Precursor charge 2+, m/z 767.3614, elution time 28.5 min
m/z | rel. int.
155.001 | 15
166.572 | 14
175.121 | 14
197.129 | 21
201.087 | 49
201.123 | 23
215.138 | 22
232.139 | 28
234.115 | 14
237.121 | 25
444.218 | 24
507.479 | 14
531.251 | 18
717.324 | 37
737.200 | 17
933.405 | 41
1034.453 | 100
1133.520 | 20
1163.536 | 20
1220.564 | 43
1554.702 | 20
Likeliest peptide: AELSVTSEWSPDGR
Confidence: 99%
Modified residues: none
Intensity explained: 69%
Bond coverage: 10 of 13
Order taken from the database: A1-E2, S7-E8, P11-D12
Fragment matches:
- 175.121: y1+
- 201.087: b2+
- 201.123: int. LS
- 232.139: y2+
- 444.218: y4+
- 531.251: y5+
- 717.324: y6+
- 933.405: y8+
- 1034.453: y9+
- 1133.520: y10+
- 1220.564: y11+

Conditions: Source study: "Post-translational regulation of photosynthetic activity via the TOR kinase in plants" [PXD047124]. Species: Nicotiana benthamiana. Experimental condition: material: leaf; treatment: biotin labelling; extract: streptavidin enrichment of biotinylated proteins. For digestion, trypsin was used. Peptides were fragmented with HCD and the spectra were recorded on Q Exactive.